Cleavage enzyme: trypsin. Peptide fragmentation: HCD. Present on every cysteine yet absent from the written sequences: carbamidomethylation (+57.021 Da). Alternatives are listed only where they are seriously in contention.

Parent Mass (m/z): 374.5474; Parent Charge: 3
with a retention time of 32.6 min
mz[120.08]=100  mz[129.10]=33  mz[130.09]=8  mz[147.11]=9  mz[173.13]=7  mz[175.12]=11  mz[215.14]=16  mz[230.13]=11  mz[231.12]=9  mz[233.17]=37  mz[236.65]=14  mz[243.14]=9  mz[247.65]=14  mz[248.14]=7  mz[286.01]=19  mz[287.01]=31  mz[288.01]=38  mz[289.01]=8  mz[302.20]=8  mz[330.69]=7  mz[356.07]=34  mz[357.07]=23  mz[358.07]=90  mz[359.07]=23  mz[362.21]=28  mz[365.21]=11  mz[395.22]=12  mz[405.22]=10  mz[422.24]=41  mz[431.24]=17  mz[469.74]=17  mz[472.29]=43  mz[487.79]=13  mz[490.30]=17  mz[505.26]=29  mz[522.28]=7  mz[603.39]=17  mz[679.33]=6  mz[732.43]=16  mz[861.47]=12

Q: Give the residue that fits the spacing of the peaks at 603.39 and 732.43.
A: Peak-to-peak difference 129.04; matches glutamate (E), residue mass 129.04.

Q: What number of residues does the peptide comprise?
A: It contains 10 residues.

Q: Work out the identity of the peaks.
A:
147.11,y1
362.21,y4
490.30,y5
603.39,y6
302.20,y6^2+
732.43,y7
861.47,y8
431.24,y8^2+
487.79,y9^2+
129.10,y1-18
130.09,y1-17
472.29,y5-18
236.65,y5-18^2+
422.24,y8-18^2+
233.17,a2
215.14,int IE-28
243.14,int IE
120.08,immonium F

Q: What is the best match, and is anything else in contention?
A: FIEELKGGTK (0.99)

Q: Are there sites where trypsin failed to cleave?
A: Uncut after K6; total 1.

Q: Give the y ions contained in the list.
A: y1, y4, y5, y6, y7, y8 and y9.

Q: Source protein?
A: Protein OS-9 (OS9, Q13438), residues 368 to 377.